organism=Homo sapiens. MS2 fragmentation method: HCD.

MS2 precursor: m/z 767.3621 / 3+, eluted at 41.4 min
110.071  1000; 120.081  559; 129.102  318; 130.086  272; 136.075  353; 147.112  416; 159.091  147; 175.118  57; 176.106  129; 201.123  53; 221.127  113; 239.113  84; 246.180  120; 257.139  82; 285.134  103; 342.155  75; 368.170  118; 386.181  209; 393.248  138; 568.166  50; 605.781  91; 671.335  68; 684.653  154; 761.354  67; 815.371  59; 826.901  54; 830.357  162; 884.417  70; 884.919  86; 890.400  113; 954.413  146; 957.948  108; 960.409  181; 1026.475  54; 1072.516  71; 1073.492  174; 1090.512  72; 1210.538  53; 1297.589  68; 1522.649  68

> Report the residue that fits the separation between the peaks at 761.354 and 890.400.
Taking the difference yields 129.046, in agreement with glutamate (E), residue mass 129.043.

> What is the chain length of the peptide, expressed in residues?
Length: 18 residues.

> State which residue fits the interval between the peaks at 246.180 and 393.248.
With a residue mass of 147.068, phenylalanine (F) matches the gap of 147.068.

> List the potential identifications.
FTHFDLELSHLC(cam)EYDFVK [0.99]

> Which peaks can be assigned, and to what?
- 110.071: imm(H)
- 120.081: imm(F)
- 129.102: y1-H2O
- 130.086: y1-NH3
- 136.075: imm(Y)
- 147.112: y1
- 201.123: internal LS
- 221.127: a2
- 239.113: internal TH
- 246.180: y2
- 257.139: internal HF-CO
- 285.134: internal HF
- 368.170: b3-H2O
- 386.181: b3
- 393.248: y3
- 568.166: internal C(cam)EYD
- 605.781: y9(2+)
- 671.335: y5
- 684.653: y16(3+)
- 761.354: b6
- 815.371: b13(2+)
- 826.901: y13(2+)
- 884.417: y14(2+)
- 884.919: y14(2+) iso1
- 890.400: b7
- 954.413: b15(2+)
- 957.948: y15(2+)
- 960.409: y7
- 1026.475: y16(2+)
- 1072.516: b9-H2O
- 1073.492: y8
- 1090.512: b9
- 1297.589: y10